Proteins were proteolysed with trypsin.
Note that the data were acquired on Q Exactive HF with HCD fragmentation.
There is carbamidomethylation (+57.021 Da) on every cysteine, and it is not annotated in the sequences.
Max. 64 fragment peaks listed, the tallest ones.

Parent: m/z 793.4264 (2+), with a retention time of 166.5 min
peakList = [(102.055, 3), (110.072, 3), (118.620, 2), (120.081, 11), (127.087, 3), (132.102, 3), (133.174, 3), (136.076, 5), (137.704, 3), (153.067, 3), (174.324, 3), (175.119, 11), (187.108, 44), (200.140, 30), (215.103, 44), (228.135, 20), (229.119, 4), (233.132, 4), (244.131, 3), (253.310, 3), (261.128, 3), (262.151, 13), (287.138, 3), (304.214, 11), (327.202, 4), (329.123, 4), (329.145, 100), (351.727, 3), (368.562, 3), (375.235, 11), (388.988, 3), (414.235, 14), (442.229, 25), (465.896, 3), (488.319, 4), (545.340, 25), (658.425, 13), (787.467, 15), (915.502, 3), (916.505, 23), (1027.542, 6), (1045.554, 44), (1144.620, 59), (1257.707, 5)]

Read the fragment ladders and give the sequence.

The precursor, m/z 793.4264 with charge state 2+, has neutral mass 1584.838 Da.

y series, C-terminal end first, starting from the mass of water plus a proton (19.018):
y1 175.119: +156.101 = R
y2 262.151: +87.032 = S
y3 375.235: +113.084 = L/I
y4 488.319: +113.084 = L/I
y5 545.340: +57.021 = G
y6 658.425: +113.085 = L/I
y7 787.467: +129.042 = E
y8 916.505: +129.038 = E
y9 1045.554: +129.049 = E
y10 1144.620: +99.066 = V
y11 1257.707: +113.087 = L/I
MH+ - last y ion: 328.14 = a stretch that the mass alone does not identify

b series, reading in from the N-terminus, initial value a proton (1.007):
b2 215.103: +214.096 = a gap (could be D + V, in either order)
b3 329.145: +114.042 = N
b4 442.229: +113.084 = L/I

Putting the steps together: <gap 214.096>NLVEEELGLLSR. This is not a full sequence. L stands for leucine or isoleucine, which have the same mass.

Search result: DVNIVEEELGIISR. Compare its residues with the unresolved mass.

Gap 214.096 -> DV (214.095)
Calculated mass 1584.836 Da; observed 1584.838 Da.

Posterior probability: 99%
Annotation:
  175.119 y(1)
  262.151 y(2)
  375.235 y(3)
  488.319 y(4)
  545.340 y(5)
  658.425 y(6)
  787.467 y(7)
  916.505 y(8)
  1045.554 y(9)
  1144.620 y(10)
  1257.707 y(11)
  215.103 b(2)
  329.145 b(3)
  442.229 b(4)
  1027.542 y(9)-H2O
  187.108 a(2)
  414.235 a(4)
  200.140 internal NI-CO
  228.135 internal NI
  229.119 internal VE
  327.202 internal VNI
  102.055 immonium E